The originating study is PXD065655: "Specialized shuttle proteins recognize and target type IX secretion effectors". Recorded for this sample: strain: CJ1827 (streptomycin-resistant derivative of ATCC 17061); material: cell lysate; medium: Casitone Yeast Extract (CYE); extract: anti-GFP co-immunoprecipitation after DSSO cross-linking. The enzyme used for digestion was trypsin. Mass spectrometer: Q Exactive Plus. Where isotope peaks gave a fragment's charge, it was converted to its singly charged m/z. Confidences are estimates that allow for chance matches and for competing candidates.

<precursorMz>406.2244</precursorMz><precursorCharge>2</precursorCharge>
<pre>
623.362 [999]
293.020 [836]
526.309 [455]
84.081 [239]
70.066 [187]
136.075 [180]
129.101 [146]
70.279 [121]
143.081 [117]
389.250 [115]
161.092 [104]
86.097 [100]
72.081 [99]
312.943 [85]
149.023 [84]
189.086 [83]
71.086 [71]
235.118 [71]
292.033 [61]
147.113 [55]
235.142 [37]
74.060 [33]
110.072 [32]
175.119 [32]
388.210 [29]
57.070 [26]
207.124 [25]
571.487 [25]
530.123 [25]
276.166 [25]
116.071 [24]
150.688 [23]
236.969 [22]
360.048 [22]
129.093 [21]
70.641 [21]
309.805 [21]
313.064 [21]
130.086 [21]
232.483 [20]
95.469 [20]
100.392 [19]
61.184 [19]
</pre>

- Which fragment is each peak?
  175.12 [y1 +R], 276.17 [y2 +T], 389.25 [y3 +I], 526.31 [y4 +H], 623.36 [y5 +P], 189.09 [b2 +ST], 161.09 [a2], 207.12 [int(PH-CO)], 235.12 [int(PH)], 70.07 [immonium P], 74.06 [immonium T], 86.10 [immonium L/I], 110.07 [immonium H]

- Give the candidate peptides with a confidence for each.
  STPHITR
Probability: 0.98

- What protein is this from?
  DUF6298 domain-containing protein (Fjoh_4090, A5FCG5), residues 630 to 636.

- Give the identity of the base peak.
  You are looking at y5 at m/z 623.362, which corresponds to the last 5 residues (PHITR), charge 1+.

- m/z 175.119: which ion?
  You are looking at y1 at m/z 175.119, which corresponds to the last residue (R), charge 1+.